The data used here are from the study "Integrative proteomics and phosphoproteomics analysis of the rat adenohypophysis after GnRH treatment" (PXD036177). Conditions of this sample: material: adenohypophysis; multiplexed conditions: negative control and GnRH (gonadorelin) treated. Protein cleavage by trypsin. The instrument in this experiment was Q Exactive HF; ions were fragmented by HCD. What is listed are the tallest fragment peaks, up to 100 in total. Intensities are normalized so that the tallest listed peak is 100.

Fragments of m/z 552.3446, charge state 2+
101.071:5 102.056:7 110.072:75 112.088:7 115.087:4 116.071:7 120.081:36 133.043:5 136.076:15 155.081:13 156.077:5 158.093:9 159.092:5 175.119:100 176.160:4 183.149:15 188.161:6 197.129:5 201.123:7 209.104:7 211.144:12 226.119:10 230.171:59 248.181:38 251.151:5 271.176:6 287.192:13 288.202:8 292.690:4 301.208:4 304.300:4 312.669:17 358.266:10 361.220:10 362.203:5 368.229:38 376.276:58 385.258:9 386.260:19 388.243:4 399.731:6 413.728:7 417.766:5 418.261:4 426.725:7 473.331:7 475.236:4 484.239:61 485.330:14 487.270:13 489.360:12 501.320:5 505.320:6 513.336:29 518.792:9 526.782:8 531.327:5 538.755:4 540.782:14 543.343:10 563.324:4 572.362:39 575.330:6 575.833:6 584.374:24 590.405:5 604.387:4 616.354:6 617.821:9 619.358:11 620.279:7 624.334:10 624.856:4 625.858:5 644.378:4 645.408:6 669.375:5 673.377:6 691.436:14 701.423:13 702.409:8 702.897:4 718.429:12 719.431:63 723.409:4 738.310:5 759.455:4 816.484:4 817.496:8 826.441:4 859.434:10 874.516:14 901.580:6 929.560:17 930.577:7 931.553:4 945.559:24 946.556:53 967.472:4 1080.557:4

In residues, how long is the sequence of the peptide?
8 residues long.

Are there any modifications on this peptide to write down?
Yes, record a TMT 6/10/11-plex tag on the N-terminus.

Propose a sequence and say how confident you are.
{"[TMT6plex]-GVVSFPIR": "99%"}

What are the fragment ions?
- R-NH3 immonium, 112.088
- F immonium, 120.081
- y1-NH3, 158.093
- y1, 175.119
- intact tag, 230.171
- y2-NH3, 271.176
- b1, 287.192
- y2, 288.202
- a2, 358.266
- y3-NH3, 368.229
- y3, 385.258
- b2, 386.260
- b3, 485.330
- prec-H2O 2+, 543.343
- b4, 572.362
- y5, 619.358
- a5, 691.436
- b5-H2O, 701.423
- y6, 718.429
- b5, 719.431
- b6, 816.484
- y7, 817.496
- a7, 901.580
- b7, 929.560